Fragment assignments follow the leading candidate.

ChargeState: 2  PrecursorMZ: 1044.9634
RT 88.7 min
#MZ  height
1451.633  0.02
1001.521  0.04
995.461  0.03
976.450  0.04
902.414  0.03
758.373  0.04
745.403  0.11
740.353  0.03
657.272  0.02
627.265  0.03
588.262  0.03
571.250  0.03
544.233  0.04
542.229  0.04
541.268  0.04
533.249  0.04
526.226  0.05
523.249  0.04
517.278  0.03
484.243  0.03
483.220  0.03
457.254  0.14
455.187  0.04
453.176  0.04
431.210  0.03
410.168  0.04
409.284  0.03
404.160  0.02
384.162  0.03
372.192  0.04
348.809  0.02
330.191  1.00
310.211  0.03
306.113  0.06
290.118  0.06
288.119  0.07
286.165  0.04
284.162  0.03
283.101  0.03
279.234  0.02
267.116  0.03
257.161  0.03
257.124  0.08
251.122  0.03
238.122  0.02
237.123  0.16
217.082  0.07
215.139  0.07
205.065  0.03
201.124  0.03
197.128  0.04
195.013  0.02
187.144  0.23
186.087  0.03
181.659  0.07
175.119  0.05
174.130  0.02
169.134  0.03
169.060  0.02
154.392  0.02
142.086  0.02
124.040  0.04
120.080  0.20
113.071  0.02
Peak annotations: y2 +FA at 237.123; y5 +TGM at 526.226; b2 +TI at 215.139; b4 +SE at 431.210; b8 at 758.373; b10 +M[+15.9949]A at 976.450; b2-H2O at 197.128; b3-H2O at 284.162; b5-H2O at 484.243; b6-H2O at 541.268; b8-H2O at 740.353; a2 at 187.144; AGQ internal at 257.124; SEA internal at 288.119; AM[+15.9949]A internal at 290.118; M[+15.9949]AS internal at 306.113; GQAM[+15.9949] internal at 404.160; immonium F at 120.080
Top candidate: TISEAGQAM[+15.9949]ASTEGNVTGMFA
Assignment confidence: favoured
Competing matches: TISEAGQAMASTEGNVTGM[+15.9949]FA (outside chance)
Protein: 6 kDa early secretory antigenic target (esxA, P9WNK7)
Residues: 75-95
Taxon: Mycobacterium tuberculosis

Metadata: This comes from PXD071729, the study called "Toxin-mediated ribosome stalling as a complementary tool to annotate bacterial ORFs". Source organism: Mycobacterium tuberculosis H37Rv. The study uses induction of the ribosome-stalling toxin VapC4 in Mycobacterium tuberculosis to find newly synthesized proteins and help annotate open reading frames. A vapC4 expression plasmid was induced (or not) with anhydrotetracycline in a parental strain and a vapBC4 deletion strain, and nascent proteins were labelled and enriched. Peptides were produced with trypsin as the protease. Mass spectrometer: Orbitrap Eclipse.